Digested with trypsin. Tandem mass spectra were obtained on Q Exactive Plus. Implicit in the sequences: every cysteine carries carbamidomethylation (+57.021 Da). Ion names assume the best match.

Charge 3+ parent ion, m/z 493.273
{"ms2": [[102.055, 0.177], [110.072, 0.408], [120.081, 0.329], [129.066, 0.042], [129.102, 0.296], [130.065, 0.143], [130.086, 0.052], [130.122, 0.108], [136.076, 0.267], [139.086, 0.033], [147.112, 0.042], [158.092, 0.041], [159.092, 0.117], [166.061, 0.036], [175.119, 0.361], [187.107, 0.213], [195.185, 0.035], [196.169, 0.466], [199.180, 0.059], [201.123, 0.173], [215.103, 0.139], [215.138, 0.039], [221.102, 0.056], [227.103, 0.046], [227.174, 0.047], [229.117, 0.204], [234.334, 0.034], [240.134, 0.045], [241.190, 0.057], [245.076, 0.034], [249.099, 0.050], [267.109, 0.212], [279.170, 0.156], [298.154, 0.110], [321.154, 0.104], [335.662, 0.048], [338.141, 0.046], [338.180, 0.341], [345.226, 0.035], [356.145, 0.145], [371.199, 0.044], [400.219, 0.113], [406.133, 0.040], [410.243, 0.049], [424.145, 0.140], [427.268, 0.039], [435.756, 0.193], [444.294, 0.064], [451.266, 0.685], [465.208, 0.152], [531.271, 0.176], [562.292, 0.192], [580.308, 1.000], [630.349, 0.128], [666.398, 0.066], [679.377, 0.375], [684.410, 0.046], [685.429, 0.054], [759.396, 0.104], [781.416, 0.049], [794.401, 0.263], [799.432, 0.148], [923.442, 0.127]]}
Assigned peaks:
102.06 → imm(E)
120.08 → imm(F)
129.10 → y(1)-H2O+
130.09 → y(1)-NH3+
147.11 → y(1)+
371.20 → b(3)+
562.29 → y(5)-H2O+
580.31 → y(5)+
679.38 → y(6)+
781.42 → b(7)-H2O+
799.43 → b(7)+
Candidates, best first:
1) QELLAMLVNFATK [highly likely, 90%]
Formula: C67H112N16O19S
Calculated monoisotopic mass: 1476.8010 Da
Share of listed intensity explained: 28%
Bond coverage: 4 of 12
Precursor neutral mass: 1476.797 Da
Stretches of unproven order: Q1-L3, L4-L7, N9-T12